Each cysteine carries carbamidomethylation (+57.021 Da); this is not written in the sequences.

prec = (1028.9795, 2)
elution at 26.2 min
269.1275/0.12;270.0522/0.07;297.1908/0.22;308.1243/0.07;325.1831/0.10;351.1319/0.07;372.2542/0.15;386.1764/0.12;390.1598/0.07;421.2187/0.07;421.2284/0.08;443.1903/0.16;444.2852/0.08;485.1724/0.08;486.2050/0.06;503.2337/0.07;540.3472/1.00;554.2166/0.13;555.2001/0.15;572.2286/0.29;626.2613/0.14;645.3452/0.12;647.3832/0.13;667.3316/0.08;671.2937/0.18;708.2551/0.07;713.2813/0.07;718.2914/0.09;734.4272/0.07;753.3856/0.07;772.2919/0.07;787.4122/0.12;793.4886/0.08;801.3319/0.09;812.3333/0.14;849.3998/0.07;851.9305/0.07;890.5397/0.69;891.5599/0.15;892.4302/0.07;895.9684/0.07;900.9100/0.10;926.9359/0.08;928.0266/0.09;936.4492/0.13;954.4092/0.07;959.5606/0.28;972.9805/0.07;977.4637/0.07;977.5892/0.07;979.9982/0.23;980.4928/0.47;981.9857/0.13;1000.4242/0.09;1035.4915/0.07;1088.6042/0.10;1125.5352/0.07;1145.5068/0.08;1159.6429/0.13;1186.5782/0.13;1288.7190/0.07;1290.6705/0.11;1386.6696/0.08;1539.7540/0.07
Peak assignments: 297.1908 internal PAK | 372.2542 y3 | 443.1903 b5 | 540.3472 y5 | 554.2166 b6-H2O | 555.2001 b6-NH3 | 572.2286 b6 | 671.2937 b7 | 787.4122 y16-H3PO4^2+ | 793.4886 y8 | 890.5397 y9 | 926.9359 y18-H2O^2+ | 959.5606 y10-H3PO4 | 979.9982 prec-H3PO4^2+ | 980.4928 prec-H3PO4^2+ isotope | 1000.4242 b10 | 1088.6042 y11-H3PO4 | 1159.6429 y12-H3PO4 | 1186.5782 y11 | 1386.6696 y13
ID: DAAQGEVEAES[+79.9663]PGPVPAKPK
Confidence: 0.99
Monoisotopic mass: 2055.9514 Da
Matched intensity: 55%
Backbone bonds with an ion: 9 of 19
Neutral mass: 2055.944 Da
Order not fixed by the main ion series: D1-G5, E8-A9, G13-V15, P16-A17, K18-K20

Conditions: The sample was taken from Homo sapiens. Protease used: trypsin. The experiment used autoflex as its mass spectrometer.